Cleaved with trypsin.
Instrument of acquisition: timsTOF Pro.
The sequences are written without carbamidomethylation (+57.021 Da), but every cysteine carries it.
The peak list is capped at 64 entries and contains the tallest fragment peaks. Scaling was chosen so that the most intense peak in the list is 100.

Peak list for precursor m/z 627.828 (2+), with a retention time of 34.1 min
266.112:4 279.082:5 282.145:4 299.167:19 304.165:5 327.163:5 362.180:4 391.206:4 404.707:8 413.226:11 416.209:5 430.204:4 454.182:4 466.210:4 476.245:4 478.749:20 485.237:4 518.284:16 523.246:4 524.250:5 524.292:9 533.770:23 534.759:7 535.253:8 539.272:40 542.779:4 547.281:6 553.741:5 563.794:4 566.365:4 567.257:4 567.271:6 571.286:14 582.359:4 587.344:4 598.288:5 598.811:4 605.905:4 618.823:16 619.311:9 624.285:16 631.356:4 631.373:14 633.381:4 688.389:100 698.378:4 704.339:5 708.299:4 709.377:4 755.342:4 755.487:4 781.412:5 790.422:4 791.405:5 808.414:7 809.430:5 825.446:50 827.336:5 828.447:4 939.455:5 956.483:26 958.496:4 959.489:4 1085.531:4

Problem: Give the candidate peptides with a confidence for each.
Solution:
1) LGQMHGLLTER (near certain, 99%)

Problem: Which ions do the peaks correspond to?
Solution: b(3)-NH3 (282.15); b(3) (299.17); y(2) (304.17); y(7)-NH3++ (404.71); y(7)++ (413.23); b(4) (430.20); int(GQMH) (454.18); b(9)++ (476.25); y(8)++ (478.75); y(4) (518.28); y(9)-H2O++ (533.77); a(5) (539.27); y(9)++ (542.78); b(5) (567.27); y(10)++ (571.29); p-H2O++ (618.82); p-NH3++ (619.31); b(6) (624.29); y(5) (631.37); y(6) (688.39); y(7)-NH3 (808.41); y(7) (825.45); y(8)-NH3 (939.46); y(8) (956.48)

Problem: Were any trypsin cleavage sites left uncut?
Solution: No site was missed.

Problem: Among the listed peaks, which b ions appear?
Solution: b3, b4, b5, b6 and b9.

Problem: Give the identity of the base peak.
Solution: For m/z 688.389, the assignment is y(6): the last 6 residues (GLLTER), charge 1+.